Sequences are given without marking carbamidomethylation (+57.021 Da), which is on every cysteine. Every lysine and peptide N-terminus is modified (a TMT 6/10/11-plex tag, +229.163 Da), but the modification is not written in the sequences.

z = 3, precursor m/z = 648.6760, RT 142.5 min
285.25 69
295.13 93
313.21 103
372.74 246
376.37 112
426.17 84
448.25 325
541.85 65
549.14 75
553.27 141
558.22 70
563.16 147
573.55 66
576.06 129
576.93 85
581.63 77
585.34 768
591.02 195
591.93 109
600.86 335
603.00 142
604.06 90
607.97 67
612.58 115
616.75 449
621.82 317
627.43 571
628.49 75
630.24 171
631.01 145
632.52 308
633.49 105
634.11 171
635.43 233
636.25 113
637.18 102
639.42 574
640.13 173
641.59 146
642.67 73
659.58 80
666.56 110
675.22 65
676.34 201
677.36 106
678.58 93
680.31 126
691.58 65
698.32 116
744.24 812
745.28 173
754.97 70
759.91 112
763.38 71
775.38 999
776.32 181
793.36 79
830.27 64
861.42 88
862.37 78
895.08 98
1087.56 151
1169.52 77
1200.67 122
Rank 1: FADIVPTNIPHM[+15.9949]TSR
Certainty: fairly high
Other possibilities: none in contention
PTMs: oxidation on M12
Error: -3.9 ppm
Bonds covered: 6 of 14
Fragment assignments: y6 = 744.24 | y6++ = 372.74 | y10 = 1169.52 | y10++ = 585.34 | y12++ = 691.58 | b2 = 448.25 | b3 = 563.16 | b4 = 676.34 | b5 = 775.38 | b8 = 1087.56 | b9 = 1200.67 | b9++ = 600.86 | y5-NH3 = 630.24 | b4 isotope = 677.36 | y6 isotope = 745.28 | b5 isotope = 776.32

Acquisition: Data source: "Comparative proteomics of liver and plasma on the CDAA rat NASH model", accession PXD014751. The sample is from Rattus norvegicus. Sample details: strain: Han Wistar (RjHan:WI); time: 12 weeks on diet; diet: CDAA and CSAA animals mixed in one TMT plex. Proteolysis: trypsin. The instrument was Orbitrap Fusion Lumos, and the fragmentation method was CID. Low-resolution MS/MS; allow 0.5 m/z on fragment masses.